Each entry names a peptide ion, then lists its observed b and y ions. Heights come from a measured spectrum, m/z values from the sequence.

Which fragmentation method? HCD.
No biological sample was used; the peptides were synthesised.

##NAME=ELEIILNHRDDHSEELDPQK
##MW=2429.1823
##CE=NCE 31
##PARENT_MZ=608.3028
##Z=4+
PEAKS
(147.113, 1106) <y_1>, (186.616, 38) <y_3(2+)>, (243.134, 2067) <b_2>, (244.129, 357) <y_4(2+)>,
(275.171, 375) <y_2>, (372.177, 561) <b_3>, (372.224, 10000) <y_3>, (473.230, 66) <y_8(2+)>,
(485.261, 116) <b_4>, (487.251, 484) <y_4>, (535.913, 163) <y_13(3+)>, (541.759, 335) <y_9(2+)>,
(573.928, 667) <y_14(3+)>, (599.273, 818) <y_10(2+)>, (611.622, 2688) <y_15(3+)>, (649.317, 4868) <y_16(3+)>,
(687.012, 2771) <y_17(3+)>, (729.378, 573) <y_6>, (730.026, 2729) <y_18(3+)>, (767.721, 157) <y_19(3+)>,
(786.892, 127) <b_13(2+)>, (803.366, 221) <y_13(2+)>, (851.413, 137) <b_14(2+)>, (858.420, 261) <y_7>,
(860.388, 576) <y_14(2+)>, (916.930, 589) <y_15(2+)>, (945.452, 428) <y_8>, (973.472, 332) <y_16(2+)>,
(1029.990, 75) <b_17(2+)>, (1030.014, 75) <y_17(2+)>, (1082.511, 216) <y_9>
//

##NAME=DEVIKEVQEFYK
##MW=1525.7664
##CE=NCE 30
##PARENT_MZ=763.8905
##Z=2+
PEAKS
(147.113, 2122) <y_1>, (245.077, 10000) <b_2>, (310.176, 3291) <y_2>, (344.145, 9277) <b_3>,
(457.245, 2476) <y_3>, (471.251, 156) <b_8(2+)>, (535.772, 2456) <b_9(2+)>, (535.779, 2456) <y_8(2+)>,
(585.324, 161) <b_5>, (586.287, 1002) <y_4>, (592.322, 2217) <y_9(2+)>, (609.306, 53) <b_10(2+)>,
(641.856, 1876) <y_10(2+)>, (706.377, 1403) <y_11(2+)>, (714.346, 2089) <y_5>, (714.367, 2089) <b_6>,
(813.414, 2318) <y_6>, (813.435, 2318) <b_7>, (941.494, 319) <b_8>, (942.457, 4106) <y_7>,
(1070.536, 5522) <b_9>, (1070.552, 5522) <y_8>, (1183.636, 1985) <y_9>, (1217.605, 480) <b_10>,
(1282.704, 311) <y_10>, (1380.668, 126) <b_11>
//

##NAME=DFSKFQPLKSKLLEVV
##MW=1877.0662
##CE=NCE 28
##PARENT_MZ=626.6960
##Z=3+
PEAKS
(118.086, 5619) <y_1>, (217.155, 7090) <y_2>, (263.103, 7429) <b_2>, (350.135, 978) <b_3>,
(377.182, 3554) <b_6(2+)>, (425.708, 2055) <b_7(2+)>, (458.297, 504) <y_8(2+)>, (478.230, 519) <b_4>,
(482.250, 673) <b_8(2+)>, (546.298, 1209) <b_9(2+)>, (563.366, 1788) <y_10(2+)>, (625.298, 1249) <b_5>,
(653.861, 1409) <b_11(2+)>, (700.929, 3352) <y_12(2+)>, (710.403, 1848) <b_12(2+)>, (753.357, 6412) <b_6>,
(764.977, 1912) <y_13(2+)>, (766.945, 2317) <b_13(2+)>, (787.492, 2222) <y_7>, (808.493, 7667) <y_14(2+)>,
(831.467, 10000) <b_14(2+)>, (881.001, 5962) <b_15(2+)>, (915.587, 2424) <y_8>, (963.493, 1979) <b_8>
//

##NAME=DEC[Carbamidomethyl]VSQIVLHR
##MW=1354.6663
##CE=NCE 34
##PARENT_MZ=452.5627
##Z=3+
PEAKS
(156.593, 253) <y_2(2+)>, (175.119, 10000) <y_1>, (213.135, 391) <y_3(2+)>, (245.077, 4119) <b_2>,
(262.669, 632) <y_4(2+)>, (312.178, 3916) <y_2>, (319.211, 529) <y_5(2+)>, (383.240, 551) <y_6(2+)>,
(405.107, 2505) <b_3>, (425.262, 8833) <y_3>, (426.756, 3208) <y_7(2+)>, (476.290, 1147) <y_8(2+)>,
(504.176, 532) <b_4>, (524.330, 8569) <y_4>, (556.306, 2651) <y_9(2+)>, (591.208, 195) <b_5>,
(637.414, 4246) <y_5>, (765.473, 1080) <y_6>, (852.505, 4238) <y_7>, (951.573, 257) <y_8>
//

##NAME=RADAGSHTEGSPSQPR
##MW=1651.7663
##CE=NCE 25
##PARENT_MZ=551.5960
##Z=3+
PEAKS
(175.119, 106) <y_1>, (228.146, 154) <b_2>, (272.172, 1263) <y_2>, (292.661, 1512) <y_5(2+)>,
(336.177, 178) <y_6(2+)>, (343.172, 3262) <b_3>, (348.165, 9204) <b_7(2+)>, (398.688, 9834) <b_8(2+)>,
(400.230, 159) <y_3>, (414.210, 124) <b_4>, (429.209, 101) <y_8(2+)>, (463.210, 10000) <b_9(2+)>,
(471.231, 553) <b_5>, (479.733, 2159) <y_9(2+)>, (487.262, 400) <y_4>, (491.720, 4329) <b_10(2+)>,
(535.237, 8267) <b_11(2+)>, (548.263, 1810) <y_10(2+)>, (558.263, 2676) <b_6>, (583.763, 134) <b_12(2+)>,
(584.315, 8604) <y_5>, (591.779, 156) <y_11(2+)>, (620.289, 107) <y_12(2+)>, (627.279, 344) <b_13(2+)>,
(655.808, 3960) <y_13(2+)>, (671.347, 1775) <y_6>, (691.308, 989) <b_14(2+)>, (695.322, 3059) <b_7>,
(713.321, 263) <y_14(2+)>, (728.369, 8232) <y_7>, (748.840, 413) <y_15(2+)>, (796.370, 160) <b_8>,
(857.411, 5312) <y_8>, (958.459, 3660) <y_9>, (1069.466, 307) <b_11>
//

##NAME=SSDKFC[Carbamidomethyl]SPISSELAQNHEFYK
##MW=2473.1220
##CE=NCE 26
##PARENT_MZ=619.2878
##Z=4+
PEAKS
(147.113, 913) <y_1>, (175.071, 817) <b_2>, (310.176, 652) <y_2>, (363.150, 217) <b_6(2+)>,
(406.666, 687) <b_7(2+)>, (455.192, 1029) <b_8(2+)>, (457.245, 357) <y_3>, (518.746, 554) <y_8(2+)>,
(554.942, 2285) <y_14(3+)>, (565.262, 220) <b_5>, (575.288, 1000) <y_9(2+)>, (586.287, 470) <y_4>,
(639.809, 860) <y_10(2+)>, (683.325, 1564) <y_11(2+)>, (723.346, 411) <y_5>, (725.292, 534) <b_6>,
(726.841, 10000) <y_12(2+)>, (767.360, 820) <y_19(3+)>, (783.383, 1384) <y_13(2+)>, (796.371, 1055) <y_20(3+)>,
(812.324, 2822) <b_7>, (831.910, 3042) <y_14(2+)>, (837.389, 800) <y_6>, (875.426, 448) <y_15(2+)>,
(965.448, 513) <y_7>, (1022.461, 280) <b_9>, (1028.975, 231) <y_17(2+)>, (1036.485, 966) <y_8>,
(1149.569, 261) <y_9>
//

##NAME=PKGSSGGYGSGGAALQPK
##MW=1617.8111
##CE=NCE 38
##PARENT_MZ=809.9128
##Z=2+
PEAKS
(147.113, 2174) <y_1>, (226.155, 4763) <b_2>, (244.166, 10000) <y_2>, (283.176, 767) <b_3>,
(370.208, 635) <b_4>, (372.224, 623) <y_3>, (457.241, 437) <b_5>, (485.308, 605) <y_4>,
(496.725, 108) <b_12(2+)>, (514.262, 721) <b_6>, (532.244, 501) <b_13(2+)>, (553.285, 118) <y_12(2+)>,
(556.345, 522) <y_5>, (567.762, 378) <b_14(2+)>, (571.283, 510) <b_7>, (624.304, 244) <b_15(2+)>,
(627.382, 86) <y_6>, (684.404, 121) <y_7>, (734.347, 983) <b_8>, (741.425, 438) <y_8>,
(761.386, 479) <y_17(2+)>, (791.368, 478) <b_9>, (828.457, 262) <y_9>, (878.400, 559) <b_10>,
(885.479, 865) <y_10>, (935.422, 291) <b_11>, (992.443, 641) <b_12>, (1048.542, 396) <y_11>,
(1063.480, 928) <b_13>, (1105.564, 326) <y_12>, (1134.517, 2046) <b_14>, (1162.585, 497) <y_13>,
(1247.601, 1121) <b_15>, (1249.617, 359) <y_14>, (1336.649, 85) <y_15>, (1375.660, 909) <b_16>,
(1393.671, 622) <y_16>
//

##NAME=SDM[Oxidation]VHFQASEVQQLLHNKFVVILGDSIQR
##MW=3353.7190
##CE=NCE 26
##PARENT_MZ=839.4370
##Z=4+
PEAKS
(175.119, 905) <y_1>, (303.178, 235) <y_2>, (350.102, 232) <b_3>, (394.717, 316) <y_7(2+)>,
(416.262, 235) <y_3>, (451.259, 308) <y_8(2+)>, (503.294, 1241) <y_4>, (574.737, 455) <b_10(2+)>,
(586.229, 425) <b_5>, (618.321, 1334) <y_5>, (624.272, 385) <b_11(2+)>, (675.342, 10000) <y_6>,
(688.301, 496) <b_12(2+)>, (752.330, 771) <b_13(2+)>, (752.700, 609) <b_19(3+)>, (785.723, 1300) <b_20(3+)>,
(788.426, 6235) <y_7>, (808.872, 549) <b_14(2+)>, (818.746, 1500) <b_21(3+)>, (856.441, 2098) <b_22(3+)>,
(865.414, 383) <b_15(2+)>, (870.002, 385) <y_15(2+)>, (901.510, 2695) <y_8>, (933.944, 257) <b_16(2+)>,
(969.526, 384) <y_25(3+)>, (1000.579, 1456) <y_9>, (1099.647, 466) <y_10>, (1148.468, 372) <b_10>,
(1178.081, 278) <b_20(2+)>, (1227.615, 307) <b_21(2+)>, (1247.536, 481) <b_11>
//

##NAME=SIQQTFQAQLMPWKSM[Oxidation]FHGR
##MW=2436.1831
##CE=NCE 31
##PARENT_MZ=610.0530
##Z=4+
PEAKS
(175.119, 1086) <y_1>, (201.123, 2338) <b_2>, (232.140, 353) <y_2>, (329.182, 901) <b_3>,
(369.199, 202) <y_3>, (387.859, 858) <y_9(3+)>, (439.719, 785) <y_7(2+)>, (457.241, 214) <b_4>,
(516.268, 349) <y_4>, (532.758, 998) <y_8(2+)>, (558.288, 791) <b_5>, (581.285, 10000) <y_9(2+)>,
(646.805, 3416) <y_10(2+)>, (663.303, 312) <y_5>, (703.347, 2139) <y_11(2+)>, (750.335, 1364) <y_6>,
(767.376, 1212) <y_12(2+)>, (802.895, 2129) <y_13(2+)>, (833.415, 297) <b_7>, (866.924, 829) <y_14(2+)>,
(878.430, 1349) <y_7>, (940.458, 312) <y_15(2+)>, (1161.562, 1749) <y_9>
//

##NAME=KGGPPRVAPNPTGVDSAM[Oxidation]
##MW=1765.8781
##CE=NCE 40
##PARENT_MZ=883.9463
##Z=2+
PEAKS
(166.053, 10000) <y_1>, (186.124, 352) <b_2>, (237.090, 4548) <y_2>, (243.145, 244) <b_3>,
(324.122, 944) <y_3>, (340.198, 209) <b_4>, (430.759, 486) <b_9(2+)>, (437.251, 144) <b_5>,
(439.149, 450) <y_4>, (487.780, 2908) <b_10(2+)>, (536.307, 726) <b_11(2+)>, (586.830, 782) <b_12(2+)>,
(593.352, 1432) <b_6>, (595.239, 180) <y_6>, (615.341, 1088) <b_13(2+)>, (664.875, 389) <b_14(2+)>,
(692.420, 842) <b_7>, (722.389, 489) <b_15(2+)>, (763.457, 2260) <b_8>, (793.340, 412) <y_8>,
(801.423, 241) <b_17(2+)>, (860.510, 399) <b_9>, (974.553, 7681) <b_10>, (1071.606, 180) <b_11>,
(1172.653, 522) <b_12>, (1229.675, 1024) <b_13>, (1443.770, 488) <b_15>
//

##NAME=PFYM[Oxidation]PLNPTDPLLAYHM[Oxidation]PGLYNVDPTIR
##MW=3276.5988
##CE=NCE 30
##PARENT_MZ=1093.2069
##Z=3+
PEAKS
(175.119, 1036) <y_1>, (245.128, 2725) <b_2>, (408.192, 3701) <b_3>, (486.303, 10000) <y_4>,
(555.227, 5142) <b_4>, (601.330, 323) <y_5>, (652.280, 271) <b_5>, (696.353, 210) <y_12(2+)>,
(764.882, 370) <y_13(2+)>, (765.364, 1204) <b_6>, (846.414, 241) <y_14(2+)>, (879.407, 1530) <b_7>,
(881.933, 286) <y_15(2+)>, (977.505, 660) <y_8>, (1017.479, 397) <b_17(2+)>, (1043.543, 2255) <y_18(2+)>,
(1094.516, 291) <b_19(2+)>, (1101.057, 250) <y_19(2+)>, (1192.534, 773) <b_10>, (1200.107, 2286) <y_21(2+)>,
(1244.663, 5386) <y_11>, (1257.128, 748) <y_22(2+)>, (1362.197, 1782) <y_24(2+)>, (1391.699, 827) <y_12>,
(1528.758, 468) <y_13>
//

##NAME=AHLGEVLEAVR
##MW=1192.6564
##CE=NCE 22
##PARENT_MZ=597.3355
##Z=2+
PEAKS
(175.119, 695) <y_1>, (209.103, 10000) <b_2>, (274.187, 181) <y_2>, (304.164, 781) <b_6(2+)>,
(322.187, 6304) <b_3>, (345.224, 546) <y_3>, (379.209, 575) <b_4>, (474.267, 809) <y_4>,
(508.251, 1079) <b_5>, (510.280, 586) <b_10(2+)>, (561.817, 2642) <y_10(2+)>, (587.351, 1344) <y_5>,
(607.320, 1091) <b_6>, (686.420, 1301) <y_6>, (720.404, 641) <b_7>, (815.462, 838) <y_7>,
(849.446, 525) <b_8>, (872.484, 7202) <y_8>, (985.568, 8755) <y_9>, (1019.552, 225) <b_10>
//

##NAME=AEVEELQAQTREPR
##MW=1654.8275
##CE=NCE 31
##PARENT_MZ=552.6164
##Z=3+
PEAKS
(175.119, 223) <y_1>, (201.087, 5366) <b_2>, (272.172, 3730) <y_2>, (279.161, 21) <y_4(2+)>,
(300.155, 671) <b_3>, (329.685, 64) <y_5(2+)>, (393.714, 167) <y_6(2+)>, (401.214, 155) <y_3>,
(429.233, 657) <y_7(2+)>, (493.262, 1392) <y_8(2+)>, (549.804, 2886) <y_9(2+)>, (557.315, 20) <y_4>,
(558.241, 86) <b_5>, (614.326, 5654) <y_10(2+)>, (658.363, 41) <y_5>, (671.325, 64) <b_6>,
(678.847, 9966) <y_11(2+)>, (728.381, 10000) <y_12(2+)>, (786.422, 17) <y_6>, (792.902, 519) <y_13(2+)>,
(857.459, 40) <y_7>, (870.420, 10) <b_8>, (985.517, 20) <y_8>
//